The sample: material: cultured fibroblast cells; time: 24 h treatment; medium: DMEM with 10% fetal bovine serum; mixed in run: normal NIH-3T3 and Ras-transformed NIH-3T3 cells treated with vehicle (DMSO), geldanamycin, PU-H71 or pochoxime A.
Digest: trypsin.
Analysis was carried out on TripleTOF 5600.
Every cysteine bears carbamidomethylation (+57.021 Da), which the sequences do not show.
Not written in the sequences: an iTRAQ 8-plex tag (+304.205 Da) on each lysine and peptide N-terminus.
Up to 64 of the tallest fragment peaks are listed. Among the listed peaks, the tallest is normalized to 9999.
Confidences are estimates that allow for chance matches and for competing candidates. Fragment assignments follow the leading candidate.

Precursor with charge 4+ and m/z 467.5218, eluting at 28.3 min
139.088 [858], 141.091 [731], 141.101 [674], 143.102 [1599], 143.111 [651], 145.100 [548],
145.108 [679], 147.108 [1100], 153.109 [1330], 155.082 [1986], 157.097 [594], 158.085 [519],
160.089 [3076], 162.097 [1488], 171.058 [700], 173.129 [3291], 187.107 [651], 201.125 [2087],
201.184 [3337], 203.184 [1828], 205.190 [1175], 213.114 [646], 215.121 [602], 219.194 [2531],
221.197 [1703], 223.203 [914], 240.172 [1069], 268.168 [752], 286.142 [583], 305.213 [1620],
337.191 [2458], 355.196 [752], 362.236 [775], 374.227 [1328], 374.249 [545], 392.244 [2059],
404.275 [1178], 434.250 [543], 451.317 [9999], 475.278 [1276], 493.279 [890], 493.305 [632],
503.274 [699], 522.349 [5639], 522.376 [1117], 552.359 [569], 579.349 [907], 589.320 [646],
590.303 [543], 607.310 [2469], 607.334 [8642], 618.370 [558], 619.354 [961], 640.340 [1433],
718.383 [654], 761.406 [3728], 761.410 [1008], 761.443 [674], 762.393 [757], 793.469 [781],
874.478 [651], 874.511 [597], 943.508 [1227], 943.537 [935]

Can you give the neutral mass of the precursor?
The expression (m/z − 1.00728) × 4 evaluates to 1866.058 Da.

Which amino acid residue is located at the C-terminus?
Residue: lysine (K).

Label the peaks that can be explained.
451.317 is y1+ +K | 522.349 is y2+ +A | 793.469 is y5+ +GDV | 392.244 is b1+ +S | 607.334 is b3+ +TN | 761.410 is b5+ +PG | 475.278 is b2-H2O+ | 589.320 is b3-H2O+ | 590.303 is b3-NH3+ | 943.508 is b7-H2O+ | 355.196 is internal PGIS | 305.213 is tag ion

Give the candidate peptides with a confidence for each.
* STNPGISIGDVAK [confident]

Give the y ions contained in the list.
y1, y2 and y5.